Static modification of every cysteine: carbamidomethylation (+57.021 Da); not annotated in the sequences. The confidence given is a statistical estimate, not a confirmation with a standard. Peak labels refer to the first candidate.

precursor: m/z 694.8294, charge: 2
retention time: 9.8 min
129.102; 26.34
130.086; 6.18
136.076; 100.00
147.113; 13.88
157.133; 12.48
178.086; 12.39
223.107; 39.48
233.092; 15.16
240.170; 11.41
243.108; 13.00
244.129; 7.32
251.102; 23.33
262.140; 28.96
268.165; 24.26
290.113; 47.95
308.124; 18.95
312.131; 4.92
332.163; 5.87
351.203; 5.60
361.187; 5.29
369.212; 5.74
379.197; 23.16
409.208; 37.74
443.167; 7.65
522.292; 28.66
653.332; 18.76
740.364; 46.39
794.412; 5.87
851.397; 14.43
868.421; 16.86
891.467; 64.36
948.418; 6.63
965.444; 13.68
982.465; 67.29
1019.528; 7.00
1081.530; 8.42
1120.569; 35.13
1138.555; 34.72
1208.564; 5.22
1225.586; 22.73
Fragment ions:
y1-H2O	129.102
y1-NH3	130.086
immonium Y	136.076
y1	147.113
a2	223.107
b2-H2O	233.092
internal NQ	243.108
y2-H2O	244.129
b2	251.102
y2	262.140
b3-H2O	290.113
b3	308.124
internal SML	332.163
y3	409.208
y4	522.292
y5	653.332
y6	740.364
y7-NH3	851.397
y7	868.421
y8-NH3	965.444
y8	982.465
y9	1081.530
y10	1138.555
y11-NH3	1208.564
y11	1225.586
Match: YSGVNQSMLFDK, 99%
PTMs: none | Explained intensity: 74% | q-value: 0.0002 | Residues whose order the peaks leave open: none

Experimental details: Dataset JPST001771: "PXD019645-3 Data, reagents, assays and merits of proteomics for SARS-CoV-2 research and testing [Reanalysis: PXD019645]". Conditions of this sample: material: cells. The sample was digested using trypsin. Data were collected on Orbitrap Fusion Lumos.